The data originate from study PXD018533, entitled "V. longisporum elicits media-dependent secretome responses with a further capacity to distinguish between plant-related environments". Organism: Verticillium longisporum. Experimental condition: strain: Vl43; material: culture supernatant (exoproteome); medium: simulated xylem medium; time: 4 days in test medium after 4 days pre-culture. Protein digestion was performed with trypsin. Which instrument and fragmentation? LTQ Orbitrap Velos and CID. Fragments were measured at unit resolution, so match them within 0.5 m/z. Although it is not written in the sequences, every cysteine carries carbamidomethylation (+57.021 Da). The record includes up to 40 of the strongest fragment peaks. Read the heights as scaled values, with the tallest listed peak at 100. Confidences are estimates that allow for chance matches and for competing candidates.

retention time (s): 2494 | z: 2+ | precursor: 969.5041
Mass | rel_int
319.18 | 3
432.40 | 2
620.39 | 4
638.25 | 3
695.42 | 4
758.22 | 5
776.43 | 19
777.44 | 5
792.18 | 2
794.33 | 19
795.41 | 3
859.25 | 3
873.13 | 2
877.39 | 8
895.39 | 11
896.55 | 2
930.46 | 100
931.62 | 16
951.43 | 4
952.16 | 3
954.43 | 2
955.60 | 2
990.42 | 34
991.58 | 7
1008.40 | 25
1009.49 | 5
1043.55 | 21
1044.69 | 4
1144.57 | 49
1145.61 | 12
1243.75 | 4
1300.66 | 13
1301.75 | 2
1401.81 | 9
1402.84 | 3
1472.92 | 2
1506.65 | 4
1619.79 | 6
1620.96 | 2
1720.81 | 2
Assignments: 319.18 -> y(3) +TAK; 432.40 -> y(4) +I; 930.46 -> y(9); 1043.55 -> y(10) +L; 1144.57 -> y(11) +T; 1243.75 -> y(12) +V; 1300.66 -> y(13) +G; 1401.81 -> y(14) +T; 1472.92 -> y(15) +A; 638.25 -> b(6); 695.42 -> b(7) +G; 794.33 -> b(8) +V; 895.39 -> b(9) +T; 1008.40 -> b(10) +L; 1506.65 -> b(15); 1619.79 -> b(16) +I; 1720.81 -> b(17) +T; 776.43 -> b(8)-H2O; 877.39 -> b(9)-H2O; 990.42 -> b(10)-H2O; 795.41 -> b(8) isotope; 896.55 -> b(9) isotope; 931.62 -> y(9) isotope; 1009.49 -> b(10) isotope; 1044.69 -> y(10) isotope; 1145.61 -> y(11) isotope; 1301.75 -> y(13) isotope; 1402.84 -> y(14) isotope; 1620.96 -> b(16) isotope
Rank 1: SSYQATGVTLPCGAIITAK
Reliability: 99%
PTMs: only the fixed ones
Mass error: +0.4 ppm
Cleavages seen: 10 of 18